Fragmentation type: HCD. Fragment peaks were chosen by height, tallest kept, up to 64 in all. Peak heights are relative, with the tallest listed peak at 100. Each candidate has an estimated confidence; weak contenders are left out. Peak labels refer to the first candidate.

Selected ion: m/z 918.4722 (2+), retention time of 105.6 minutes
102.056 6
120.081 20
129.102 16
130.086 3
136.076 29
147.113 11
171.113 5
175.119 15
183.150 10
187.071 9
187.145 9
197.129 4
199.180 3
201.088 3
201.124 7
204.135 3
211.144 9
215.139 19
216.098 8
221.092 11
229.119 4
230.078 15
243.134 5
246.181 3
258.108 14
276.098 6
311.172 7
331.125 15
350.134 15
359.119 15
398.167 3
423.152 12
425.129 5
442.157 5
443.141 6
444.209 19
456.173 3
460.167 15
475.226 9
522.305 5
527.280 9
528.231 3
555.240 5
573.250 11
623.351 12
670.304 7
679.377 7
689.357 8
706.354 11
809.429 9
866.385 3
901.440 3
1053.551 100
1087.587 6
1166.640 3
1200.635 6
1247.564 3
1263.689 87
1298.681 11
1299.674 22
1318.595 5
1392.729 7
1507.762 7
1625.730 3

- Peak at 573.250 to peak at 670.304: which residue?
  Spacing 97.054 -> proline (P), residue mass 97.053.

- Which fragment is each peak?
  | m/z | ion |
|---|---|
| 102.06 | E immonium |
| 120.08 | F immonium |
| 175.12 | y1 |
| 183.15 | internal PI-CO |
| 187.15 | a2 |
| 197.13 | b2-H2O |
| 201.12 | internal LS |
| 211.14 | internal PI |
| 215.14 | b2 |
| 216.10 | internal TN |
| 230.08 | internal ND |
| 311.17 | b3-H2O |
| 331.13 | internal TND |
| 359.12 | internal NDE |
| 444.21 | b4 |
| 456.17 | internal NDEP |
| 460.17 | internal TNDE |
| 522.31 | y4 |
| 527.28 | y8²⁺ |
| 555.24 | b5-H2O |
| 573.25 | b5 |
| 623.35 | y5 |
| 670.30 | b6 |
| 809.43 | y6 |
| 1053.55 | y8 |
| 1166.64 | y9 |
| 1263.69 | y10 |
| 1392.73 | y11 |
| 1507.76 | y12 |

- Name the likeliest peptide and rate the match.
  - ITNDEPIPFWTFLSR: 99%

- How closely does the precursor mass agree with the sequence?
  Theoretical m/z = 918.4700, thus error = +2.4 ppm.

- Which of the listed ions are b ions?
  b2, b4, b5 and b6.

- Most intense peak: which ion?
  At m/z 1053.551: y8, corresponding to the last 8 residues (PFWTFLSR), charge 1+.